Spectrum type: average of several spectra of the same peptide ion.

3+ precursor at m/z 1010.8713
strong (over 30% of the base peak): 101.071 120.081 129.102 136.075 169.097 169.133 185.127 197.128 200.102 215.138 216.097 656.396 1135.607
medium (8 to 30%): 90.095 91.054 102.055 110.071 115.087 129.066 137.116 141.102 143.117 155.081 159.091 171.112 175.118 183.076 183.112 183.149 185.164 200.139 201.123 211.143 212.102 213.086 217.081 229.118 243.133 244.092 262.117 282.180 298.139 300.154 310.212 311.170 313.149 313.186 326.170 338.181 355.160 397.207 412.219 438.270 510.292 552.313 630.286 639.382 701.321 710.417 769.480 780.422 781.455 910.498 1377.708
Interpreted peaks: y1 185.127; y5 639.382; y6 710.417; y7 781.455; y8 910.498; y10 1135.607; y13 1377.708; b2 216.097; b3 313.149; b4 412.219; internal PVL 310.212; internal NPV 311.170; internal PQE 355.160; internal PVLQ 438.270; immonium Q 101.071; immonium E 102.055; immonium Y 136.075
Likeliest peptide: TNPVLQLNLANAYLQGGQPQEAANILNR[Label:13C(6)15N(4)] [very likely]
Formula: C125[13C]6H214N36[15N]4O42
Explained intensity: 32%
Cleavages seen: 10 of 27
Organism: Escherichia coli
Order not shown by the fragments: T1-N2, L5-Q15, G16-Q18, P19-Q20, N24-N27

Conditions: The sample was sourced from Escherichia coli. The method of fragmentation was HCD.